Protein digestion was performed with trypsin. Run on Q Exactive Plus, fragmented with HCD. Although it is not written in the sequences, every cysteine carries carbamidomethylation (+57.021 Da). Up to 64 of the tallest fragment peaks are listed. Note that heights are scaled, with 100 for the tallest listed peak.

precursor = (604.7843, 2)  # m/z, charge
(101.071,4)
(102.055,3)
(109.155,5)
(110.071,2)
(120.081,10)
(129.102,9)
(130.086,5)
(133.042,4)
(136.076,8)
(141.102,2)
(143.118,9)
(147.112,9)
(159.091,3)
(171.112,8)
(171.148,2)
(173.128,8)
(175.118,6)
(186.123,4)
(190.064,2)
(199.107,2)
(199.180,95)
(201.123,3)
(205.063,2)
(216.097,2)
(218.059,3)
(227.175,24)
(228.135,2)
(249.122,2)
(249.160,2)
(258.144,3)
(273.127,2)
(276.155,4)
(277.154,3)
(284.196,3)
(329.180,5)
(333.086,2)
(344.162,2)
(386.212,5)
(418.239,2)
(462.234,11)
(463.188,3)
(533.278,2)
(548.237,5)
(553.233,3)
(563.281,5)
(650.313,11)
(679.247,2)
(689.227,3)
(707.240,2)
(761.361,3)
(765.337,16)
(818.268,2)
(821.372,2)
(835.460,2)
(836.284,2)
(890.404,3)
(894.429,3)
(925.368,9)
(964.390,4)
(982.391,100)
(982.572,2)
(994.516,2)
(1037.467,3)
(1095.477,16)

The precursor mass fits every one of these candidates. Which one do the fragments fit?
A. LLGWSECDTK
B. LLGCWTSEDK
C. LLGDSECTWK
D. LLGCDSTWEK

Answer: D
Matched b and y ions by option: 8 for A, 9 for B, 8 for C and 13 for D.

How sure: very strong
Assigned peaks: [(147.112, "y(1)"), (276.155, "y(2)"), (462.234, "y(3)"), (563.281, "y(4)"), (650.313, "y(5)"), (765.337, "y(6)"), (925.368, "y(7)"), (463.188, "y(7)^2"), (982.391, "y(8)"), (1095.477, "y(9)"), (548.237, "y(9)^2"), (227.175, "b(2)"), (284.196, "b(3)"), (129.102, "y(1)-H2O"), (130.086, "y(1)-NH3"), (258.144, "y(2)-H2O"), (964.390, "y(8)-H2O"), (199.180, "a(2)"), (143.118, "internal LG-CO"), (171.112, "internal LG"), (190.064, "internal GC-CO"), (218.059, "internal GC"), (333.086, "internal GCD"), (102.055, "E immonium"), (133.042, "C(cam) immonium"), (159.091, "W immonium")]